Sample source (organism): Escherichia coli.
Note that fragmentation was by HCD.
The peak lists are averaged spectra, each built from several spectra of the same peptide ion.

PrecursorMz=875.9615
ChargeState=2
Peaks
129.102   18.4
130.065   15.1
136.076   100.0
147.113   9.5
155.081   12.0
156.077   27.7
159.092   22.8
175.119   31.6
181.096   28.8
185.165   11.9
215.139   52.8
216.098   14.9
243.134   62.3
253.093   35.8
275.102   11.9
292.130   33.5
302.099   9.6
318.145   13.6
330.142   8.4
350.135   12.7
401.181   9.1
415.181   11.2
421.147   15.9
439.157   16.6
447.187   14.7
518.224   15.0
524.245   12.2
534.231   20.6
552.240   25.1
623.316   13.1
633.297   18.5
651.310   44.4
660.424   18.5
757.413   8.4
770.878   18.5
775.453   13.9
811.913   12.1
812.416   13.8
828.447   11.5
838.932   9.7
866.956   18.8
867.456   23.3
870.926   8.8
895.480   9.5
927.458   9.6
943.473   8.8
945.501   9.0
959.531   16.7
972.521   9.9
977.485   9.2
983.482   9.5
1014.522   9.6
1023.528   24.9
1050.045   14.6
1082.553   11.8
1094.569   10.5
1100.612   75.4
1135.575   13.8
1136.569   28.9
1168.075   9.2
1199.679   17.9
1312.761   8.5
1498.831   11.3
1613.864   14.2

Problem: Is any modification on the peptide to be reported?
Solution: Modified: yes (deamidation on N2).

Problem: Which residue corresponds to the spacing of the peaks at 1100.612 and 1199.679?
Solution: The difference is 99.067, which corresponds to valine (V), residue mass 99.068.

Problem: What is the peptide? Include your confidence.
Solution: HN[+0.9840]GEIVPLDDIMLRK 99%

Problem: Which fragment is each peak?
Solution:
y(1) 147.113
y(5) 660.424
y(6) 775.453
y(9) 1100.612
y(10) 1199.679
y(11) 1312.761
y(13) 1498.831
y(14) 1613.864
b(2) 253.093
b(4) 439.157
b(5) 552.240
b(6) 651.310
y(1)-H2O 129.102
b(4)-H2O 421.147
b(5)-H2O 534.231
b(6)-H2O 633.297
a(5) 524.245
a(6) 623.316
parent-H2O²⁺ 866.956
parent-NH3²⁺ 867.456
N[+0.9840]GE internal 302.099
N[+0.9840]GEI internal 415.181

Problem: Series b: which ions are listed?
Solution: b2, b4, b5 and b6.

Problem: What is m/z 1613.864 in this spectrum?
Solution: For m/z 1613.864, the assignment is y(14): the last 14 residues (NGEIVPLDDIMLRK), charge 1+.

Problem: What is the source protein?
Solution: Magnesium-transporting ATPase, P-type 1 (mgtA, P0ABB8), residues 483 to 497.

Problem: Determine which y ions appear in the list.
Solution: y1, y5, y6, y9, y10, y11, y13 and y14.